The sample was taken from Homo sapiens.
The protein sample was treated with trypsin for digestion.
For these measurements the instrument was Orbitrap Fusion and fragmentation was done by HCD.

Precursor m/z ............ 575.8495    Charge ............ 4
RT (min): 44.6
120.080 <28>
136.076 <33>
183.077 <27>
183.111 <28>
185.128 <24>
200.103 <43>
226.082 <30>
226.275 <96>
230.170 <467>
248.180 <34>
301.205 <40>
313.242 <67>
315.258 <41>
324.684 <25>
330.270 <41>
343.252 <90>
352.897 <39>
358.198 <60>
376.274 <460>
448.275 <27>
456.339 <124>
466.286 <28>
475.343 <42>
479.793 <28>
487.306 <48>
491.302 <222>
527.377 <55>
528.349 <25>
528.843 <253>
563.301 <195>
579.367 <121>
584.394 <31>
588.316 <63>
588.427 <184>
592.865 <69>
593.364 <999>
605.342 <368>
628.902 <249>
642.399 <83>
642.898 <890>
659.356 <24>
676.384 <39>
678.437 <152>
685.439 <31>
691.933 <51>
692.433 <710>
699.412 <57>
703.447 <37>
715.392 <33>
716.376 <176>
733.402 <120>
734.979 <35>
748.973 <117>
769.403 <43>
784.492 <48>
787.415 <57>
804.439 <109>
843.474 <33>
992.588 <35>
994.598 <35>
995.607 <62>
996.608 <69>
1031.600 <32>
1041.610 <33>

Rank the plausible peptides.
  [TMT6plex]-IIAGDK[TMT6plex]EVVIAQNDK[TMT6plex] (confidence 99%)

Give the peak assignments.
593.364: b7++ | 642.898: b8++ | 692.433: b9++ | 230.170: cleaved tag | 376.274: y1 | 605.342: y3 | 528.843: b6++ | 491.302: y2 | 716.376: y4-NH3 | 456.339: b2 | 733.402: y4 | 748.973: b10++ | 804.439: y5 | 343.252: b1 | 588.316: y3-NH3 | 358.198: y4-H2O++ | 787.415: y5-NH3 | 527.377: b3 | 487.306: K[TMT6plex]E internal | 784.492: b11++ | 200.103: AQ internal | 315.258: a1 | 715.392: y4-H2O | 685.439: K[TMT6plex]EVV internal | 584.394: b4 | 185.128: IA internal | 659.356: GDK[TMT6plex]E internal

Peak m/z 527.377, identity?
Identity of m/z 527.377: b3 - the first 3 residues (IIA), charge 1+.

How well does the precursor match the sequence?
Calculated m/z 575.8503 implies an error of -1.3 ppm.